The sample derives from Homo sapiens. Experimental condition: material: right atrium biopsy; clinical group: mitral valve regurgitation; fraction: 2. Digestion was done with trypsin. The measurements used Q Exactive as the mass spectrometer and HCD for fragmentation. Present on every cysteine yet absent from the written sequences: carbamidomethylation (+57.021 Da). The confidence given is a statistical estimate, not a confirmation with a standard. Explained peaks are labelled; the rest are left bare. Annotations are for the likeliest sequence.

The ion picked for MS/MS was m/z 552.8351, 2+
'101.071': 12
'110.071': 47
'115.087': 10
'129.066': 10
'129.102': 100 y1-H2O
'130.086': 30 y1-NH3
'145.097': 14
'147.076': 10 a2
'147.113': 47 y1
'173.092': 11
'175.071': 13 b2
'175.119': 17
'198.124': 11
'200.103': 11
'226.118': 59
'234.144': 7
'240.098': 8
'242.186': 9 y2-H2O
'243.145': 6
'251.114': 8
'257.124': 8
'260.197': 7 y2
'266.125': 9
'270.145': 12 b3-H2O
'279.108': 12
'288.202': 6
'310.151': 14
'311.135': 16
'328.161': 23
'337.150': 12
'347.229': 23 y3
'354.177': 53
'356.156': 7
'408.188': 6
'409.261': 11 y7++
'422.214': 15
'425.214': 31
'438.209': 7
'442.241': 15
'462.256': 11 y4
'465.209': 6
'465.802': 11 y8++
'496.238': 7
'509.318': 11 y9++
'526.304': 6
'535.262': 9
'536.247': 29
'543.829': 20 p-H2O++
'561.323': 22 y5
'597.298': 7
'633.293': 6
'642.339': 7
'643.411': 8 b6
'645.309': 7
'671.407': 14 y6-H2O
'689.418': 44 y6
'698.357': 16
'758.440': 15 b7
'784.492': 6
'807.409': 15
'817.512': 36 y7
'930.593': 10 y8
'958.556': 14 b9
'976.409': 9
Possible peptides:
- SSLKKVDSLK, 99%
Mass error: +0.6 ppm
Matched intensity: 45%
Backbone bonds with an ion: 9 of 9
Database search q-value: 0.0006
Protein: Caveolae-associated protein 2 (CAVIN2, O95810)
Organism: Homo sapiens
Precursor neutral mass: 1103.656 Da
Order taken from the database: none